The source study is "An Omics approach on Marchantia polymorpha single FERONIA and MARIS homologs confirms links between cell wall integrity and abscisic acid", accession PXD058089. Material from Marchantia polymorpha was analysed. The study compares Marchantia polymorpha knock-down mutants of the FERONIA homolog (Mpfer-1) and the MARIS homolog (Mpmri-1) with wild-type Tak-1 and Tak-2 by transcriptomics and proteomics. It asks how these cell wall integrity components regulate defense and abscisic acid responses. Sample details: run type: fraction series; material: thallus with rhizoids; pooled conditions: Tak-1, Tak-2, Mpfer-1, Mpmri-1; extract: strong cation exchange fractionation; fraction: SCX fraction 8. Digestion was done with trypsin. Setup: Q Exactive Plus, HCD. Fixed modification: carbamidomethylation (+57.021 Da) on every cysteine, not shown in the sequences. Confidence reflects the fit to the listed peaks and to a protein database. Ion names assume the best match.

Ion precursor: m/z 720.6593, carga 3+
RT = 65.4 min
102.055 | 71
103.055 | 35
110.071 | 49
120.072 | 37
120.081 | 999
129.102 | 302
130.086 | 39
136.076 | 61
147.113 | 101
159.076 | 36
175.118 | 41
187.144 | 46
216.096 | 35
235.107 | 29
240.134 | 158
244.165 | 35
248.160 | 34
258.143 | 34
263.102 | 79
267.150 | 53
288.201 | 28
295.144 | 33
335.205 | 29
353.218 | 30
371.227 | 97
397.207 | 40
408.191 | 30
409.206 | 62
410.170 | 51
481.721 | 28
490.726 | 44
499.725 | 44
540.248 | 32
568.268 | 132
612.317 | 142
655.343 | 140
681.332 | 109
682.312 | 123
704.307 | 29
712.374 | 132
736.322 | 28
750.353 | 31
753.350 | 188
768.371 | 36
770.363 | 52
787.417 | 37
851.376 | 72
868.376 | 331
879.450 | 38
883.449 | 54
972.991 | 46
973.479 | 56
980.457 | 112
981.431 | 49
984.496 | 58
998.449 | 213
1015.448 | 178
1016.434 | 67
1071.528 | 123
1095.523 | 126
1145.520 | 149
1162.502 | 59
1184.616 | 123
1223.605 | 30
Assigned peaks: 147.113 (y1), 397.207 (y3), 568.268 (y5), 682.312 (y6), 753.350 (y7), 868.376 (y8), 1015.448 (y9), 1162.502 (y10), 681.332 (b7), 768.371 (b8), 998.449 (b10), 499.725 (b10^2+), 1145.520 (b11), 704.307 (b13^2+), 129.102 (y1-H2O), 130.086 (y1-NH3), 736.322 (y7-NH3), 750.353 (b8-H2O), 980.457 (b10-H2O), 981.431 (b10-NH3), 490.726 (b10-H2O^2+), 159.076 (int GT), 216.096 (int TN), 235.107 (int FD-CO), 263.102 (int FD), 267.150 (int FF-CO), 295.144 (int FF), 410.170 (int FFD), 102.055 (E immonium), 110.071 (H immonium), 120.081 (F immonium), 136.076 (Y immonium)
Assignment: AGTNSHISTEFFDANGNSYK (confidence 99%)
Bonds covered: 10 of 19
Species: Marchantia polymorpha
Residues the ladder does not order: A1-I7, T9-E10, G16-N17, S18-Y19
Likely co-fragmented peptide: EKLSTIDPYFTK [z=2] - 248.160 (y2), 258.143 (b2), 371.227 (b3), 655.343 (y5), 787.417 (b7), 883.449 (y7), 984.496 (y8), 1071.528 (y9), 1184.616 (y10)